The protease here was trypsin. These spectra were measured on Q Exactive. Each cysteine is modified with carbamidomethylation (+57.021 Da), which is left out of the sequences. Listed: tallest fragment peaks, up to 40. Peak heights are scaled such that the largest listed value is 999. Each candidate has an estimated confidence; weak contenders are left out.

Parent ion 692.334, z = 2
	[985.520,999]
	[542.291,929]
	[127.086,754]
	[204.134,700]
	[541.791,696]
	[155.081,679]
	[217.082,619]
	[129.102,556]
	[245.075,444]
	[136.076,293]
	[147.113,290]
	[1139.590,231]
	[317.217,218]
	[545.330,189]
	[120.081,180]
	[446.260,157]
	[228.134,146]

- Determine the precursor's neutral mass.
  1382.653 Da, found by subtracting 1.00728 from the m/z and multiplying the difference by 2.

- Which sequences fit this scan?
  DEGPPDEVVEIGK
Conf.: confident, 99%

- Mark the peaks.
  127.09 = int GP-CO; 129.10 = y1-H2O+; 147.11 = y1+; 155.08 = int GP; 204.13 = y2+; 217.08 = a2+; 245.08 = b2+; 317.22 = y3+; 446.26 = y4+; 541.79 = y10++; 542.29 = y10++ isotope; 545.33 = y5+; 985.52 = y9+; 1139.59 = y11+

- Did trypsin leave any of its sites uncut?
  There are none.